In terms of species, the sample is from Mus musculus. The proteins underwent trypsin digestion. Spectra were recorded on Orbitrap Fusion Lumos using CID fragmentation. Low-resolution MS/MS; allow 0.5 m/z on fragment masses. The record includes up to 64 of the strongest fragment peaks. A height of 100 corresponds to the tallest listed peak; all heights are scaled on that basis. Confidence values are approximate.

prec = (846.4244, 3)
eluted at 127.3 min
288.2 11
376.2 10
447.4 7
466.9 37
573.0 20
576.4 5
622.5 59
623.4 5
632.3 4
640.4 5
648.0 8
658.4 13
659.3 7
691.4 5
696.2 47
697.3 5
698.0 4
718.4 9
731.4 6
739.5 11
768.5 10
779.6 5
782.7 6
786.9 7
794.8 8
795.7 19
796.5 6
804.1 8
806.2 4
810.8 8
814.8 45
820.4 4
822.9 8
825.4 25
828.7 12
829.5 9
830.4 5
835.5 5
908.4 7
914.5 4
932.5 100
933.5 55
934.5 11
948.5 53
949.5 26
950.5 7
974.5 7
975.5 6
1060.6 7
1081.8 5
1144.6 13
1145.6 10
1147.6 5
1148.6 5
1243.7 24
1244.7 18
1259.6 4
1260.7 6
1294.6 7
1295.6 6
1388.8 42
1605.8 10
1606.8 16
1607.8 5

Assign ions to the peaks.
376.2 y1, 447.4 y2, 576.4 y3, 691.4 y4, 835.5 y6, 932.5 y7, 466.9 y7 2+, 1060.6 y8, 1147.6 y9, 1294.6 y10, 648.0 y10 2+, 795.7 y13 2+, 632.3 b4, 820.4 b6, 948.5 b7, 1144.6 b9, 573.0 b9 2+, 1243.7 b10, 622.5 b10 2+, 696.2 b11 2+, 739.5 b12 2+, 1605.8 b13, 914.5 y7-H2O, 933.5 y7 iso1, 949.5 b7 iso1, 1145.6 b9 iso1, 1244.7 b10 iso1, 1295.6 y10 iso1

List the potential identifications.
[+229.1629]-EASDMGQPVVFSQPGSDEAK[+229.1629]
Confidence: 99%

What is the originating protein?
Iron-sulfur cluster transfer protein NUBPL (Nubpl, Q9CWD8), residues 282 to 301.

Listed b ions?
b4, b6, b7, b9, b10, b11, b12 and b13.